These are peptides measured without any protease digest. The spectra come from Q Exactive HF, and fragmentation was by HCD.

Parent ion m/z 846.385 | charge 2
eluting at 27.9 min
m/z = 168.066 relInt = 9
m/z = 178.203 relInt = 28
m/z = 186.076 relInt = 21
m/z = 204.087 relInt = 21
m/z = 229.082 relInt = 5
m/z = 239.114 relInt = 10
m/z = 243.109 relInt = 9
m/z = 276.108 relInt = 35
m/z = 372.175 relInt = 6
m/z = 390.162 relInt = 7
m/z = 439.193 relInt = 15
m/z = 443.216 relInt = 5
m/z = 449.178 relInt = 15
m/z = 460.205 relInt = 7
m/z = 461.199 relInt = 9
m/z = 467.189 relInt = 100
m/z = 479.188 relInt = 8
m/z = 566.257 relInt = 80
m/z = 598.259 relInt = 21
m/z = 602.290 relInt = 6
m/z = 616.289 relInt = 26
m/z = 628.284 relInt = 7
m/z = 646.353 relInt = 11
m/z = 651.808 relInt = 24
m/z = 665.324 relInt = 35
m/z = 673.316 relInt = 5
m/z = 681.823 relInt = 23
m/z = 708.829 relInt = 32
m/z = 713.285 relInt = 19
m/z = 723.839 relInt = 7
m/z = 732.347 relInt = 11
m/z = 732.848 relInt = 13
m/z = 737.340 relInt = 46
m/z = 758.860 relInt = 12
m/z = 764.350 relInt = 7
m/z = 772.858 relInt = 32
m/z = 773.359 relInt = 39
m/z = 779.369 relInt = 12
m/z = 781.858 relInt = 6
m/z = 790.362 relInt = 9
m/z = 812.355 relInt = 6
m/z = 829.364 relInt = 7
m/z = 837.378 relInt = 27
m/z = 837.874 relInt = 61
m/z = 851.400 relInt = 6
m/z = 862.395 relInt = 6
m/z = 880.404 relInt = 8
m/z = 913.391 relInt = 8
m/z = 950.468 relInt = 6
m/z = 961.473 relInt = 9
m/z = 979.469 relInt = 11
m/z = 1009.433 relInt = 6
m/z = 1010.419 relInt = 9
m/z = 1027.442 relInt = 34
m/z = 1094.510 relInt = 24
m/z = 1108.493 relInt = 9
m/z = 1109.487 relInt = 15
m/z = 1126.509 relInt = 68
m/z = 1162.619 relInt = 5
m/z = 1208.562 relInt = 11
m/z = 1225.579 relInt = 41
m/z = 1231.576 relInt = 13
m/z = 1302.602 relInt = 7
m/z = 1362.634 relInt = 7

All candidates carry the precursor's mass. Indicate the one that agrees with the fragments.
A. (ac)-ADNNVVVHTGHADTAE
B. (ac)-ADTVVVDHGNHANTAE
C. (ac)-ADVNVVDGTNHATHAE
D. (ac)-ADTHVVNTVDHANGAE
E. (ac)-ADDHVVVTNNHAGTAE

D, i.e. (ac)-ADTHVVNTVDHANGAE. b and y ion matches: 4 for A, 6 for B, 5 for C, 24 for D and 4 for E.

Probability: 0.99
Fragment ions: 390.162 [y(4)]; 461.199 [y(5)]; 598.259 [y(6)]; 713.285 [y(7)]; 812.355 [y(8)]; 1027.442 [y(10)]; 1126.509 [y(11)]; 1225.579 [y(12)]; 1362.634 [y(13)]; 681.823 [y(13)++]; 732.347 [y(14)++]; 229.082 [b(2)]; 467.189 [b(4)]; 566.257 [b(5)]; 665.324 [b(6)]; 779.369 [b(7)]; 1094.510 [b(10)]; 1231.576 [b(11)]; 616.289 [b(11)++]; 1302.602 [b(12)]; 651.808 [b(12)++]; 708.829 [b(13)++]; 737.340 [b(14)++]; 772.858 [b(15)++]; 1009.433 [y(10)-H2O]; 1010.419 [y(10)-NH3]; 1108.493 [y(11)-H2O]; 1109.487 [y(11)-NH3]; 1208.562 [y(12)-NH3]; 673.316 [y(13)-NH3++]; 723.839 [y(14)-NH3++]; 449.178 [b(4)-H2O]; 961.473 [b(9)-H2O]; 764.350 [b(15)-NH3++]; 439.193 [a(4)]; 837.378 [precursor-H2O++]; 837.874 [precursor-NH3++]; 239.114 [internal TH]; 243.109 [internal ANG]; 732.848 [y(14)++ iso1]; 773.359 [b(15)++ iso1]